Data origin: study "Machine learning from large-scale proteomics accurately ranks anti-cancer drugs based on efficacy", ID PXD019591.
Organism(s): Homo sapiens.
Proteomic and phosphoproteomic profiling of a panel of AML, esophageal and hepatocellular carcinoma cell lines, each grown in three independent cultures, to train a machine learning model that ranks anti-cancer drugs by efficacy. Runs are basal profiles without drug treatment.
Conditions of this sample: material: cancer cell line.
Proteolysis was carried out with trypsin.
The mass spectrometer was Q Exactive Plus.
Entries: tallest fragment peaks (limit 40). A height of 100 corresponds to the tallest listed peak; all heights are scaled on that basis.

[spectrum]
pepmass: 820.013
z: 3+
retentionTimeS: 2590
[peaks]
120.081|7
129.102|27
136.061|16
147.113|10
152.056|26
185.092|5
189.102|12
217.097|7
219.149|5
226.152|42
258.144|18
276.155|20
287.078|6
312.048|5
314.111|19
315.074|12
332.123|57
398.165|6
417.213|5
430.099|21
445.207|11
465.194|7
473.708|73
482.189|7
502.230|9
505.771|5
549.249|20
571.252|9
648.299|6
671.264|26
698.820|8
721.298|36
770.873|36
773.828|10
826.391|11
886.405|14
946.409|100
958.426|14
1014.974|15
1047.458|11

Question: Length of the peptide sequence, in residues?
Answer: Length: 23 residues.

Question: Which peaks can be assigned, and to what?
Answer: 120.081: imm. F | 129.102: y1-H2O | 147.113: y1 | 185.092: internal SP | 217.097: b2-H3PO4 | 258.144: y2-H2O | 276.155: y2 | 287.078: a2 | 315.074: b2 | 332.123: b3-H3PO4 | 398.165: internal PQGD | 430.099: b3 | 445.207: b4-H3PO4 | 465.194: y9-NH3++ | 473.708: y9++ | 502.230: b5-H3PO4 | 549.249: y5 | 721.298: y7 | 773.828: y15++ | 886.405: y17++ | 946.409: y9 | 958.426: y19++ | 1014.974: y20++ | 1047.458: y10

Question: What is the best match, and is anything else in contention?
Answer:
1. S[Phospho]FDLGSPKPGDETTPQGDSADEK	firm, 99%

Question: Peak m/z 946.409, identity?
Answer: m/z 946.409 is labelled y9, which refers to the last 9 residues (PQGDSADEK), charge 1+.

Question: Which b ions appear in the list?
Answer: b2 and b3.

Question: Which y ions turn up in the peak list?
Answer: y1, y2, y5, y7, y9, y10, y15, y17, y19 and y20.